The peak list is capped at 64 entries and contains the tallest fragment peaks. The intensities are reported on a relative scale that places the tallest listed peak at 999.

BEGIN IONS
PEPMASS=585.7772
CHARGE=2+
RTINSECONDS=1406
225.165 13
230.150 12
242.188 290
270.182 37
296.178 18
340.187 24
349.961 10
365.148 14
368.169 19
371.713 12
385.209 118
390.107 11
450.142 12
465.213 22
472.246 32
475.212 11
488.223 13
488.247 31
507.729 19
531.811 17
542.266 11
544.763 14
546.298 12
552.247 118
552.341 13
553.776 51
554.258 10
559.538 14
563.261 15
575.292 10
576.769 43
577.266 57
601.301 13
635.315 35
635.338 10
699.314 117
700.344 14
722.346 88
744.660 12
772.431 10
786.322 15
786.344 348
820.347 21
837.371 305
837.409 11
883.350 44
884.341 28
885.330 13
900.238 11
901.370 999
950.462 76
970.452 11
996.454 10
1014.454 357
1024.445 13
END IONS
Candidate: [Carbamidomethyl]-VLDSFSNGM[Oxidation]K
Certainty: 80%
Lower-ranked matches: something else (confidence 20%)
Neutral mass: 1169.540 Da
Assignments: 230.15 (y2-CH4SO); 242.19 (a2); 270.18 (b2); 385.21 (b3); 465.21 (y4); 472.25 (b4); 488.25 (y5-CH4SO); 507.73 (y9++); 552.25 (y5); 553.78 (parent-CH4SO++); 576.77 (parent-H2O++); 577.27 (parent-NH3++); 601.30 (b5-H2O); 635.32 (y6-CH4SO); 699.31 (y6); 722.35 (y7-CH4SO); 786.34 (y7); 837.37 (y8-CH4SO); 883.35 (y8-H2O); 884.34 (y8-NH3); 901.37 (y8); 950.46 (y9-CH4SO); 996.45 (y9-H2O); 1014.45 (y9); 1024.45 (b9)

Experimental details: The sample originates from Bos taurus. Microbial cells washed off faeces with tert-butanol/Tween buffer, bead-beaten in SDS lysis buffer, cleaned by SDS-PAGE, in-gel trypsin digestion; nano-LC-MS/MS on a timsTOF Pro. Sample details: material: feces; setting: rewilded free-ranging herd, forest and coastal foraging; extract: microbial cell protein, in-gel tryptic digest. Proteins were proteolysed with trypsin. The measurements were made on timsTOF Pro.